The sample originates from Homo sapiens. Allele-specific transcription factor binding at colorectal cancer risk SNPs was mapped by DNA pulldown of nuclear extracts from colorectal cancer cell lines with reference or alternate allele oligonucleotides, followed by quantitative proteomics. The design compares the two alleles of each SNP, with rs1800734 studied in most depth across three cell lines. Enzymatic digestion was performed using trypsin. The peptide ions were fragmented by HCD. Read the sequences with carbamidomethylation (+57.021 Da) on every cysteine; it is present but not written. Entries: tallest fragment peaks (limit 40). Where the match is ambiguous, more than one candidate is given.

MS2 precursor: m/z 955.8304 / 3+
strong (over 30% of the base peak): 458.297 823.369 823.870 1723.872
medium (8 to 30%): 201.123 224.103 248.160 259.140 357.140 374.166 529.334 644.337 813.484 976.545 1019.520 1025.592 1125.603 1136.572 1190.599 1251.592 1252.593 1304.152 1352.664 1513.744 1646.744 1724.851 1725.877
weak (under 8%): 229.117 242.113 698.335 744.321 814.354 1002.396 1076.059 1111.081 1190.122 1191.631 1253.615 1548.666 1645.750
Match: [Carbamyl]-SKDIEVLEGKPIYVDCYGNLAPLTK (98%)
Elemental formula: C128H205N31O41S
Intensity explained: 51%
Cleavages seen: 15 of 24
Taxon: Homo sapiens
Precursor neutral mass: 2864.469 Da
Stretches of unproven order: S1-K2, E8-K10, P11-I12, Y13-V14, G18-L20, P22-L23, T24-K25
Annotated peaks:
248.16 → y2+
458.30 → y4+
529.33 → y5+
813.48 → y8+
976.55 → y9+
1136.57 → y10+
1251.59 → y11+
1513.74 → y13+
1723.87 → y15+
1019.52 → y18++
1076.06 → y19++
1125.60 → y20++
1190.12 → y21++
259.14 → b2+
374.17 → b3+
242.11 → b2-NH3+
357.14 → b3-NH3+
698.34 → b6-NH3+
201.12 → int(DI-CO)
229.12 → int(DI)
1252.59 → y11+ 13C